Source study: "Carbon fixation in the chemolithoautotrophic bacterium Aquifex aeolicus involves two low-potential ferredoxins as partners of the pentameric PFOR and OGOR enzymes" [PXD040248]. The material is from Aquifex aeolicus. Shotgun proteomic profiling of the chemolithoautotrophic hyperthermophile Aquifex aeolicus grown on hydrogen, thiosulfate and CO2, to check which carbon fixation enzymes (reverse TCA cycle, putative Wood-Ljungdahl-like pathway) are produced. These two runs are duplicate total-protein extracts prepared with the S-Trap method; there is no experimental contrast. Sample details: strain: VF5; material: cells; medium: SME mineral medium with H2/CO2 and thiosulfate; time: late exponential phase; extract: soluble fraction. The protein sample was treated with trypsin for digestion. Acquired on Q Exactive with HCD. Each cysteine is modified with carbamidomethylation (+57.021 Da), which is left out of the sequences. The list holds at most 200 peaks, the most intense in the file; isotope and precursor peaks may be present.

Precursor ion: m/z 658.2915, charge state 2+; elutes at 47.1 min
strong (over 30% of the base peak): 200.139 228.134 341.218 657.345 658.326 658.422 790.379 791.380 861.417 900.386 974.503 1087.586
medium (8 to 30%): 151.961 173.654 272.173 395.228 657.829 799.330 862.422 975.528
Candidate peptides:
  AALCTNEYM[+15.9949]AR | low, 60%
Measured neutral mass: 1314.568 Da
Labelled peaks: 799.330 = y6, 900.386 = y7